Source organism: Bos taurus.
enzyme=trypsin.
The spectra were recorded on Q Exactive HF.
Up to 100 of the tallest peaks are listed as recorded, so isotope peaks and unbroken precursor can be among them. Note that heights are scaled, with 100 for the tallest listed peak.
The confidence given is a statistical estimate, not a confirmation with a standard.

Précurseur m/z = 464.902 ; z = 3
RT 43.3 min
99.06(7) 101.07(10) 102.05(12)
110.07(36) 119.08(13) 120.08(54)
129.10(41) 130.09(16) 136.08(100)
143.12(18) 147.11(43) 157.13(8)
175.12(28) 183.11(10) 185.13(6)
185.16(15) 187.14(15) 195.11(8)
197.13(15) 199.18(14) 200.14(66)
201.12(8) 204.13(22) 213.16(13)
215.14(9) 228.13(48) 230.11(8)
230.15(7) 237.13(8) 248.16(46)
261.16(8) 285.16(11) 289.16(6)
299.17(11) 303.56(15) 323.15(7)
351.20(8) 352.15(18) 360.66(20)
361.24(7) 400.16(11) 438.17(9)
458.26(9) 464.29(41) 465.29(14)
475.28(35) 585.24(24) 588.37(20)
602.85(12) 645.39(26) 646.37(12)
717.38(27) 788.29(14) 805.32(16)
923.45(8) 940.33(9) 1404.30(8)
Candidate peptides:
1. FDHANYGLNITK | secure
Molecular formula: C63H93N17O19 | Calculated monoisotopic mass: 1391.6834 Da | Cleavages seen: 8 of 11 | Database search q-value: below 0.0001
Interpreted peaks: imm. Y = 136.08 | internal-LN-28 = 200.14 | imm. F = 120.08 | internal-LN = 228.13 | y2 = 248.16 | y1 = 147.11 | y1-18 = 129.10 | imm. H = 110.07 | y4 = 475.28 | y6 = 645.39 | b5 = 585.24 | y5 = 588.37 | b7 = 805.32 | y1-17 = 130.09 | internal-IT-28 = 187.14 | internal-IT-18 = 197.13 | b7-17 = 788.29 | internal-GLN = 285.16 | b3 = 400.16 | internal-IT = 215.14 | y4-17 = 458.26 | internal-DHAN = 438.17 | y3 = 361.24 | y2-18 = 230.15 | internal-HAN = 323.15